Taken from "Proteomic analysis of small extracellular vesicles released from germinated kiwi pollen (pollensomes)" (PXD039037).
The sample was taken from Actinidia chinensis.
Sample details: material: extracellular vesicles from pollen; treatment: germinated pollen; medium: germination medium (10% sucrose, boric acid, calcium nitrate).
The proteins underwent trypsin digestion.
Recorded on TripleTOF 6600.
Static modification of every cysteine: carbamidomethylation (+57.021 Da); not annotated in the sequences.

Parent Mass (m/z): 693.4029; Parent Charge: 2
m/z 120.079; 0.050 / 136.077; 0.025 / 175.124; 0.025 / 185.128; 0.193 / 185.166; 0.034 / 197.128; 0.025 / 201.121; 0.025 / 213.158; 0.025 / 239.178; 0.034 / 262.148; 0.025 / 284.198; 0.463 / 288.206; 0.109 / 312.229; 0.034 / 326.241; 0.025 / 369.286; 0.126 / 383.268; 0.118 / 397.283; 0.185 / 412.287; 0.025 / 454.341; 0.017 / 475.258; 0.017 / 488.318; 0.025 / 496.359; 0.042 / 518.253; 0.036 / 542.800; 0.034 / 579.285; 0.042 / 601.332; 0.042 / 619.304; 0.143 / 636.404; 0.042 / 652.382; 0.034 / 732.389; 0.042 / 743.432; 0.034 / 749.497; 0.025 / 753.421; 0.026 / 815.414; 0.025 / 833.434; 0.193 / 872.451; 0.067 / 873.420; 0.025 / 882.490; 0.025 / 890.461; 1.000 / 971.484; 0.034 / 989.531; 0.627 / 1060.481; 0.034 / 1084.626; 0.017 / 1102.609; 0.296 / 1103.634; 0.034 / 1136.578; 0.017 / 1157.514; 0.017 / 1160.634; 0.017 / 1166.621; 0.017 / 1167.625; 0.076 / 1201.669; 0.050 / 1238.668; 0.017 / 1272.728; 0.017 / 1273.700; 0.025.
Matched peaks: 288.21: y_2 | 518.25: y_4 | 619.30: y_5 | 732.39: y_6 | 833.43: y_7 | 890.46: y_8 | 989.53: y_9 | 1102.61: y_10 | 1201.67: y_11 | 601.33: y_11^2+ | 1272.73: y_12 | 185.13: b_2 | 284.20: b_3 | 397.28: b_4 | 496.36: b_5 | 815.41: y_7-18 | 872.45: y_8-18 | 873.42: y_8-17 | 542.80: y_10-18^2+ | 636.40: b_7-18 | 749.50: b_8-18 | 369.29: a_4 | 185.17: internal VI-28 | 213.16: internal VI | 312.23: internal VIV | 383.27: internal AVIV
Match: IAVIVGTITDDIR, 99%
Monoisotopic mass: 1384.7926 Da
Mass error: -1.0 ppm
Explained intensity: 84%
From protein: 60S ribosomal protein like (CEY00_Acc15257, A0A2R6QU98)
Residues: 77-89
Measured neutral mass: 1384.791 Da